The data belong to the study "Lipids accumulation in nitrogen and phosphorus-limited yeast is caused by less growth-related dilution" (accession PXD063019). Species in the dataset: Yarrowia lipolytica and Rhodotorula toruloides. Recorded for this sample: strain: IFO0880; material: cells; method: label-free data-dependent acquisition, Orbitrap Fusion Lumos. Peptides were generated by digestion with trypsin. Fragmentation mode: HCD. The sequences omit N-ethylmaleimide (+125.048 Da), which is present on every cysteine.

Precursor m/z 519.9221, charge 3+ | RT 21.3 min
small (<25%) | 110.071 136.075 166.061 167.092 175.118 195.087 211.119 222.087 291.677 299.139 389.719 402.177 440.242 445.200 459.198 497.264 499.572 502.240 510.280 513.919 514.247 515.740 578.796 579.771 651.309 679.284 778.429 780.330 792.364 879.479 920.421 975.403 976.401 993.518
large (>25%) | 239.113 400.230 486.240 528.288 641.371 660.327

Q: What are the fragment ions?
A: y1 +R = 175.118, y3 +PQ = 400.230, y4 +Q = 528.288, y5 +L = 641.371, y6 +H = 778.429, y6^2 = 389.719, y7 +T = 879.479, y7^2 = 440.242, y8 +N = 993.518, y8^2 = 497.264, y9^2 +Y = 578.796, y10^2 +Y = 660.327, y11^3 +H = 486.240, b2 +TH = 239.113, b3 +Y = 402.177, b5 +YN = 679.284, b6 +T = 780.330, b7^2 +H = 459.198, b8^2 +L = 515.740, b9^2 +Q = 579.771, y4-H2O = 510.280, a2 = 211.119, prec-H2O^3 = 513.919, prec-NH3^3 = 514.247, imm. H = 110.071, imm. Y = 136.075

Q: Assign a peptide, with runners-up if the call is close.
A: THYYNTHLQPQR, probability 0.99